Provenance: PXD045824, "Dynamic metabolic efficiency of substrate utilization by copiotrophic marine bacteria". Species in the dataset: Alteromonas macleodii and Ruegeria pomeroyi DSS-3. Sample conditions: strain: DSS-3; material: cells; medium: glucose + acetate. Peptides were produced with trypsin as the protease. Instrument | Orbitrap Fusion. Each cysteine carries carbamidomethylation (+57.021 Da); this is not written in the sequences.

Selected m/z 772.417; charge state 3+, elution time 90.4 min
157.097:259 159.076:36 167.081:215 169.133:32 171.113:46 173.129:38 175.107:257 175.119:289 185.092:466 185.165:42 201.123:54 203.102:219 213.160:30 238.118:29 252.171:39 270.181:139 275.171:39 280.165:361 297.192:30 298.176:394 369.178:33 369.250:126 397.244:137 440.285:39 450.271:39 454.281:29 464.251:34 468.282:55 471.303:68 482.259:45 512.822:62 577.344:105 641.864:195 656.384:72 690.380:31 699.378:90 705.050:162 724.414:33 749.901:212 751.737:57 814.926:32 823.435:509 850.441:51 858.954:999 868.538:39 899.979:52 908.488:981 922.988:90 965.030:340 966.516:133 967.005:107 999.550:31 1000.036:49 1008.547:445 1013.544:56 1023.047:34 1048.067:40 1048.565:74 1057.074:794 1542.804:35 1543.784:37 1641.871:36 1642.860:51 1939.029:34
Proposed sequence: TTPSIVAFTDEERLVGQPAKR
Confidence in the match: 0.99
Modified residues: none
Elemental formula: C101H167N29O33
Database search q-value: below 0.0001
Taxon: Ruegeria pomeroyi
Peak assignments:
- 175.119: y1
- 471.303: y4
- 656.384: y6
- 868.538: y8
- 512.822: y9++
- 577.344: y10++
- 641.864: y11++
- 699.378: y12++
- 749.901: y13++
- 823.435: y14++
- 908.488: y16++
- 965.030: y17++
- 1008.547: y18++
- 1057.074: y19++
- 705.050: y19+++
- 203.102: b2
- 454.281: y4-NH3
- 690.380: y12-H2O++
- 814.926: y14-NH3++
- 899.979: y16-NH3++
- 999.550: y18-H2O++
- 1000.036: y18-NH3++
- 1048.067: y19-H2O++
- 1048.565: y19-NH3++
- 185.092: b2-H2O
- 369.178: b4-H2O
- 482.259: b5-H2O
- 175.107: a2
- 157.097: int VG
- 171.113: int VA
- 173.129: int SI-CO
- 185.165: int IV-CO
- 201.123: int SI
- 213.160: int IV
- 270.181: int LVG
- 280.165: int PSI-H2O
- 297.192: int PAK
- 298.176: int PSI
- 397.244: int PSIV
- 468.282: int PSIVA